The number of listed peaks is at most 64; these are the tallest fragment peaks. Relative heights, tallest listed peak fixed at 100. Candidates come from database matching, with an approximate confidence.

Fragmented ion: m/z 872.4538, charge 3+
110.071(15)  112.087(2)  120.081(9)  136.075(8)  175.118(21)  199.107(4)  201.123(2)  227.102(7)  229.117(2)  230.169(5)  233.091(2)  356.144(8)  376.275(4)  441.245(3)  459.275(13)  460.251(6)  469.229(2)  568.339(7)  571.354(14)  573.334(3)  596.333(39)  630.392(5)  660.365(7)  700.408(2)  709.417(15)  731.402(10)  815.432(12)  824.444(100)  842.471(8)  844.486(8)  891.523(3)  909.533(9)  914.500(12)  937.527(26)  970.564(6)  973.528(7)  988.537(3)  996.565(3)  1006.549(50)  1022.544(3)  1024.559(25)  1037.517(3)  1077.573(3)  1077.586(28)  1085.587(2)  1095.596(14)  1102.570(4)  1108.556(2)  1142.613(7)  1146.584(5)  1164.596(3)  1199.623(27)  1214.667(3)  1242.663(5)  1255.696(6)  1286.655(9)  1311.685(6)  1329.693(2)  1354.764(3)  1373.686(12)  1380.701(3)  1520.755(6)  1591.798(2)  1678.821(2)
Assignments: 824.444: b6, 1006.549: b8-H2O, 596.333: b4, 1077.586: b9-H2O, 1199.623: y11, 937.527: b7, 1024.559: b8, 175.118: y1, 110.071: imm. H, 709.417: b5, 1095.596: b9, 459.275: b3, 1373.686: y13, 731.402: y7, 120.081: imm. F, 909.533: a7, 1286.655: y12, 356.144: int. PEE, 844.486: y8, 227.102: int. PE, 660.365: y6, 973.528: y9, 568.339: a4, 460.251: y4, 1520.755: y14, 1311.685: b11-H2O, 230.169: intact tag, 1242.663: b10, 1102.570: y10, 199.107: int. PE-CO, 1214.667: a10, 573.334: y5, 996.565: a8, 1329.693: b11, 469.229: int. PEEL, 201.123: int. LS, 229.117: int. LD, 1678.821: y16, 1591.798: y15, 112.087: imm. R-NH3
Likeliest peptide: (+229.16)-TGAHLDLSAFSSPEELASLGLDR
Certainty: 0.99
Monoisotopic mass: 2614.3442 Da
Backbone bonds with an ion: 18 of 22
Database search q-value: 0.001
Protein: Splicing factor 3A subunit 3 (NEMVEDRAFT_v1g142815, A7T279)
Protein positions: 240-262
Neutral mass: 2614.340 Da
Cleavage: one end was not made by the enzyme
Order not fixed by the main ion series: T1-A3, G20-D22

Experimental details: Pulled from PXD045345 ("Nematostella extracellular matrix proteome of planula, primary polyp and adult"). The sample was taken from Nematostella vectensis. Recorded for this sample: material: decellularized mesoglea (extracellular matrix). Proteins were proteolysed with trypsin. The peptides were measured on Q Exactive.